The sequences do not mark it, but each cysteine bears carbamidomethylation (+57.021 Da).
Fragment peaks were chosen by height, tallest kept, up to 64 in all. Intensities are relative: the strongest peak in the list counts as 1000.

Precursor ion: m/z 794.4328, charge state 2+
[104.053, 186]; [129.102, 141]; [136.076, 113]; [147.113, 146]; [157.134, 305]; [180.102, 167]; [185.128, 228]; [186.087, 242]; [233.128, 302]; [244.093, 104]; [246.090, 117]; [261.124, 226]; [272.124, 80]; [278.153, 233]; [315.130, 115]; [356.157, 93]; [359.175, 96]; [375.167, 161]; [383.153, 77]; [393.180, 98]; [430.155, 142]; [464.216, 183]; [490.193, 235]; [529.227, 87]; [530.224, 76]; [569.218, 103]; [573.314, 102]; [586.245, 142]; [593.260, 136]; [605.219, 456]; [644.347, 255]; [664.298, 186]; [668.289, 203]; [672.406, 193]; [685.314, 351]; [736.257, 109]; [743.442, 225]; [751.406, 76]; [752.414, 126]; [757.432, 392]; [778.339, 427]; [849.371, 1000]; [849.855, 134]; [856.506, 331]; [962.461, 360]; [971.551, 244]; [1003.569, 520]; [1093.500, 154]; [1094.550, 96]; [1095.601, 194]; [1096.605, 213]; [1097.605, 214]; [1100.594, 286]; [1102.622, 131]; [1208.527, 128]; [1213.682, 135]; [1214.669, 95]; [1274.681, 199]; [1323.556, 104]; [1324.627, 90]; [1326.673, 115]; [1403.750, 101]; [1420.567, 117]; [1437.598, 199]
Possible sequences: {"AIEN(deam)GVFVIAAAQAGR": 0.98}
Mods: deamidation on N4 | Theoretical neutral mass: 1586.8417 Da | Bond coverage: 8 of 15 | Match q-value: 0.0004 | Observed mass: 1586.851 Da | Order taken from the database: A1-I2, N4-G5, A11-R16
Identified fragments:
[104.053, 186] = ?; [129.102, 141] = ?; [136.076, 113] = ?; [147.113, 146] = ?; [157.134, 305] = a2; [180.102, 167] = ?; [185.128, 228] = b2; [186.087, 242] = ?; [233.128, 302] = ?; [244.093, 104] = ?; [246.090, 117] = ?; [261.124, 226] = ?; [272.124, 80] = internal N(deam)GV; [278.153, 233] = ?; [315.130, 115] = ?; [356.157, 93] = ?; [359.175, 96] = ?; [375.167, 161] = ?; [383.153, 77] = ?; [393.180, 98] = ?; [430.155, 142] = ?; [464.216, 183] = ?; [490.193, 235] = ?; [529.227, 87] = ?; [530.224, 76] = ?; [569.218, 103] = ?; [573.314, 102] = y6; [586.245, 142] = ?; [593.260, 136] = ?; [605.219, 456] = ?; [644.347, 255] = y7; [664.298, 186] = ?; [668.289, 203] = ?; [672.406, 193] = ?; [685.314, 351] = ?; [736.257, 109] = ?; [743.442, 225] = ?; [751.406, 76] = ?; [752.414, 126] = ?; [757.432, 392] = y8; [778.339, 427] = ?; [849.371, 1000] = ?; [849.855, 134] = ?; [856.506, 331] = y9; [962.461, 360] = ?; [971.551, 244] = ?; [1003.569, 520] = y10; [1093.500, 154] = ?; [1094.550, 96] = ?; [1095.601, 194] = ?; [1096.605, 213] = ?; [1097.605, 214] = ?; [1100.594, 286] = ?; [1102.622, 131] = y11; [1208.527, 128] = ?; [1213.682, 135] = ?; [1214.669, 95] = ?; [1274.681, 199] = y13; [1323.556, 104] = ?; [1324.627, 90] = ?; [1326.673, 115] = ?; [1403.750, 101] = y14; [1420.567, 117] = ?; [1437.598, 199] = ?

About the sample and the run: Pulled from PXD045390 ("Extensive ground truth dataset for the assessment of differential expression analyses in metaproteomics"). The proteins had been digested by trypsin. Which instrument and fragmentation? Orbitrap Exploris 480 and HCD.